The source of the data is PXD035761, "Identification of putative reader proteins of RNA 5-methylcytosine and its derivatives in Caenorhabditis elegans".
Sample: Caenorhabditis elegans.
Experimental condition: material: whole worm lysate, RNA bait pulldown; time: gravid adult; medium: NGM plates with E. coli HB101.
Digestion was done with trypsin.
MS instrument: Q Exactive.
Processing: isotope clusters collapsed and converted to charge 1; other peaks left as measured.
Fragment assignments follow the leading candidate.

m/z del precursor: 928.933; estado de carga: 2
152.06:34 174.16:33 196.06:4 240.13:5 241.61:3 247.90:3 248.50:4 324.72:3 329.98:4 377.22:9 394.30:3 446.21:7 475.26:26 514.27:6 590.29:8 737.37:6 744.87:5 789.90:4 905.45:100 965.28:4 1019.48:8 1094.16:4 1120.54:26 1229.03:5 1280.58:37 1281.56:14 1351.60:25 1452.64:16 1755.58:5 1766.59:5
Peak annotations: y4 (475.26) | y5 (590.29) | y6 (737.37) | y8 (905.45) | y9 (1019.48) | y10 (1120.54) | y11 (1280.58) | y12 (1351.60) | y13 (1452.64) | b3-18 (240.13)
Peptide: LSGFTAC[Carbamidomethyl]TNPAFDSVNR (0.99)
Molecular formula: C79H121N23O27S
Share of listed intensity explained: 62%
Bond coverage: 9 of 16
From protein: Ribosomal RNA-processing protein 12-like conserved domain-containing protein (CELE_Y46E12BL.2, Q965N8)
Protein positions: 94-110